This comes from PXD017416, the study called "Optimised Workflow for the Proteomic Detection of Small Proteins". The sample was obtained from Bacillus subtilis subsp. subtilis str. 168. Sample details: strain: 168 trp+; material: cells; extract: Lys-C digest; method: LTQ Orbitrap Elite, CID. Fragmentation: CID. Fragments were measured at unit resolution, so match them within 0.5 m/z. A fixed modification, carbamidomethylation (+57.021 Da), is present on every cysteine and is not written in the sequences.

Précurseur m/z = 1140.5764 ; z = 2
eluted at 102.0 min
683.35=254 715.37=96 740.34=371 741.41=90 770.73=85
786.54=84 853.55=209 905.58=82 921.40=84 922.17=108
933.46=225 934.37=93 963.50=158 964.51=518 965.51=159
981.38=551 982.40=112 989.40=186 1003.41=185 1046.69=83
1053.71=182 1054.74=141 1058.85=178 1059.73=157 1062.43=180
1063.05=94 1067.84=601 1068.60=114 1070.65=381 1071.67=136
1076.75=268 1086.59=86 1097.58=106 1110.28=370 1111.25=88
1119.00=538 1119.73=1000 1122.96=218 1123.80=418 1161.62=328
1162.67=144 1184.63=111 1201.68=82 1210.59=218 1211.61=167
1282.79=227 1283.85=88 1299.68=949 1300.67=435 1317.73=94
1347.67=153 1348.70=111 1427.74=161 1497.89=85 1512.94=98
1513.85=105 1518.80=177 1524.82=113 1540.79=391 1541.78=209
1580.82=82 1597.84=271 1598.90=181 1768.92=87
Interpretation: (carb)-ITLTSRAFHNDQLGPFYEK
Probability correct: 0.80
Not ruled out: something unlisted, probability 0.20
Measured neutral mass: 2279.138 Da
Peak identities: y5 (683.35), y6 (740.34), y7 (853.55), y8 (981.38), y10 (1210.59), y11 (1347.67), b6 (715.37), b7 (786.54), b8 (933.46), b9 (1070.65), b10 (1184.63), b11 (1299.68), b12 (1427.74), b13 (1540.79), b14 (1597.84), b18 2+ (1067.84), y8-H2O (963.50), y8-NH3 (964.51), b14-NH3 (1580.82), a8 (905.58), y6 iso1 (741.41), b8 iso1 (934.37), y8-NH3 iso1 (965.51), y8 iso1 (982.40), b9 iso1 (1071.67), y10 iso1 (1211.61), b11 iso1 (1300.67), y11 iso1 (1348.70), b13 iso1 (1541.78), b14 iso1 (1598.90)